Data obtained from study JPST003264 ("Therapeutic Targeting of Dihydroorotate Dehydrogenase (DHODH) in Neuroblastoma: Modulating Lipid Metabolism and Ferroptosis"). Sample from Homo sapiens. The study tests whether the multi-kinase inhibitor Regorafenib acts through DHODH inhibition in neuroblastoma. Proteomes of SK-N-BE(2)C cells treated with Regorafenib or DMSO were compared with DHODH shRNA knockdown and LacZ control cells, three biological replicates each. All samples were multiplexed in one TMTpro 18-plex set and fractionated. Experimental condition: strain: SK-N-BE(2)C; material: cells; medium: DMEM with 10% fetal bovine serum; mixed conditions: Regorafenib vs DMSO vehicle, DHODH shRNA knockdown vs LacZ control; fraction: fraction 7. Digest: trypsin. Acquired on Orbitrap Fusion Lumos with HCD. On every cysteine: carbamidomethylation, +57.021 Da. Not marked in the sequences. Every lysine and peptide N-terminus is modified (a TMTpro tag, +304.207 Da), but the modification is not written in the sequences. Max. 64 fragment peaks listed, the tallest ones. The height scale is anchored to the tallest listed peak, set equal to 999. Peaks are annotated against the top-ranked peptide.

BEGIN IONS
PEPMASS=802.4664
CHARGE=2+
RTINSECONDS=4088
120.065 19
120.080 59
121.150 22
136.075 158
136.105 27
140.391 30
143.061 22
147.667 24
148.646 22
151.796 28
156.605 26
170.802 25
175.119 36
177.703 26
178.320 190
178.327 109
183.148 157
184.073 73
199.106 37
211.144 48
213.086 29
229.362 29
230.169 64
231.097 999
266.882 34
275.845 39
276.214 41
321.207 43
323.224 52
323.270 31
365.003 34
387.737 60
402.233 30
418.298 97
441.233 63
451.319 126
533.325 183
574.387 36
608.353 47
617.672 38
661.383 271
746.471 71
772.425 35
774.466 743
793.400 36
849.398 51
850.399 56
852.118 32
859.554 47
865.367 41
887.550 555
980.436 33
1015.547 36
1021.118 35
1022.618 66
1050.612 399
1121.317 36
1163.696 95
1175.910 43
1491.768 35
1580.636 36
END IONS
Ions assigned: 231.10 (y2) | 441.23 (y4) | 418.30 (b1) | 533.33 (b2) | 661.38 (b3) | 774.47 (b4) | 887.55 (b5) | 1050.61 (b6) | 1163.70 (b7) | 213.09 (y2-H2O) | 746.47 (a4) | 859.55 (a5) | 1022.62 (a6) | 183.15 (int IP-CO) | 211.14 (int IP) | 136.08 (immonium Y)
Candidate peptides: {"LDQLIYIPLPD": 0.99}
Elemental formula: C70[13C]7H123N13[15N]2O21; Theoretical neutral mass: 1602.9194 Da; Precursor mass error: -0.7 ppm; Explained intensity: 67%; Bond coverage: 8 of 10; Specificity: one end was not made by the enzyme; Order taken from the database: P8-L9, P10-D11